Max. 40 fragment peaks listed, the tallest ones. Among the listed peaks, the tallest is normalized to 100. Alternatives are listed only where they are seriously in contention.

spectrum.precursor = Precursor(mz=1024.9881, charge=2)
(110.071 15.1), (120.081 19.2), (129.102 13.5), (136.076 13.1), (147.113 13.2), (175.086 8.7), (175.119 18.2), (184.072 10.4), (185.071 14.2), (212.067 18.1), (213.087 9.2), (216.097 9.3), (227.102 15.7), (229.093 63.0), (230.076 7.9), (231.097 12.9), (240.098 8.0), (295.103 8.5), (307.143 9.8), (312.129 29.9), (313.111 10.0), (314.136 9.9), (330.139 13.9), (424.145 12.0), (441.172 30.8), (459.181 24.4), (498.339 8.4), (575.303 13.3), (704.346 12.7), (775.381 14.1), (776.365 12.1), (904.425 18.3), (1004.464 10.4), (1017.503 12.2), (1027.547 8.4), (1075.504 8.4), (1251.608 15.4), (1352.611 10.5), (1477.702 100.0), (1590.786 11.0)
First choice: NNTELPESFIEAEEEGLK
Chance of being right: 0.99
Competing matches: -
Formula: C88H137N21O35; Theoretical neutral mass: 2047.9586 Da; Intensity explained: 73%; Backbone bonds with an ion: 11 of 17; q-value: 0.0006; Measured neutral mass: 2047.962 Da
Ions assigned:
(110.071 15.1) ?, (120.081 19.2) immonium F, (129.102 13.5) y1-18, (136.076 13.1) ?, (147.113 13.2) y1, (175.086 8.7) ?, (175.119 18.2) ?, (184.072 10.4) ?, (185.071 14.2) ?, (212.067 18.1) b2-17, (213.087 9.2) int. TE-18, (216.097 9.3) int. NT, (227.102 15.7) int. PE, (229.093 63.0) b2, (230.076 7.9) ?, (231.097 12.9) int. TE, (240.098 8.0) ?, (295.103 8.5) ?, (307.143 9.8) ?, (312.129 29.9) b3-18, (313.111 10.0) b3-17, (314.136 9.9) int. PES, (330.139 13.9) b3, (424.145 12.0) ?, (441.172 30.8) b4-18, (459.181 24.4) b4, (498.339 8.4) ?, (575.303 13.3) y5, (704.346 12.7) y6, (775.381 14.1) y7, (776.365 12.1) ?, (904.425 18.3) y8, (1004.464 10.4) ?, (1017.503 12.2) y9, (1027.547 8.4) ?, (1075.504 8.4) ?, (1251.608 15.4) y11, (1352.611 10.5) ?, (1477.702 100.0) y13, (1590.786 11.0) y14

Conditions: Organisms in this study: Spodoptera frugiperda and Trichoplusia ni. Sample conditions: strain: Sf21; material: cells; extract: tryptic peptides, high pH reversed-phase prefractionated; method: MaxQuant Andromeda peak list, HCD FTMS. Peptides were generated by digestion with trypsin. Multiply charged fragments may be listed at their singly charged m/z, since the data were charge-deconvoluted.